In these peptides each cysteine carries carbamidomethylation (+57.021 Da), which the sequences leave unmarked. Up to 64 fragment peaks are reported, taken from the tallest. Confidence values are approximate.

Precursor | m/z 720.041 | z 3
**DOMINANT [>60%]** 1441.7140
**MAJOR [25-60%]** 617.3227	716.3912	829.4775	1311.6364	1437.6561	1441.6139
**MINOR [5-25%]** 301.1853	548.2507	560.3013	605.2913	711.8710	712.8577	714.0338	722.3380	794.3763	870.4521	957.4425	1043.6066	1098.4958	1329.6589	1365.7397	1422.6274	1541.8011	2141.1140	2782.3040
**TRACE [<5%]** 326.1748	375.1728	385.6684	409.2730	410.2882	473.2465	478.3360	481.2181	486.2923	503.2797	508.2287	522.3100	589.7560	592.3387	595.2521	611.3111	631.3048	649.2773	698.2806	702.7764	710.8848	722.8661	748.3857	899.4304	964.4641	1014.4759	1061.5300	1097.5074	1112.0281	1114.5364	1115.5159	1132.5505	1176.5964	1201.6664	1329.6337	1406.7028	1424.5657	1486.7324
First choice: HSQQALEYGTK(hib)LVGGTTPGK
Probability correct: 0.90
Mods: hydroxyisobutyrylation on K11
Formula: C94H152N26O32
Bonds covered: 11 of 19
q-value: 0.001
Protein match: Succinate--CoA ligase [ADP/GDP-forming] subunit alpha, mitochondrial (Suclg1, Q9WUM5)
Protein positions: 71-90
Termini: one end was not made by the enzyme
Fragment annotation: 617.3227 = y7; 716.3912 = y8; 1311.6364 = b11-18; 829.4775 = y9; 794.3763 = b7; 1541.8011 = b13; 560.3013 = y6; 1043.6066 = y10; 301.1853 = y3; 957.4425 = b8; 714.0338 = prec-18^3; 1098.4958 = b10-17; 712.8577 = b12-18^2; 1115.5159 = b10; 481.2181 = b4; 522.3100 = y10^2; 1201.6664 = y12; 1329.6337 = b11; 592.3387 = y12-18^2; 503.2797 = y5; 486.2923 = internal GTK(hib)L; 1014.4759 = b9; 1097.5074 = b10-18

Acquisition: Taxonomy: Mus musculus. Experimental condition: material: kidney. Enzyme used for proteolysis: trypsin. Mass spectrometer: timsTOF Pro. Charge deconvolution was applied to those fragments whose charge was readable.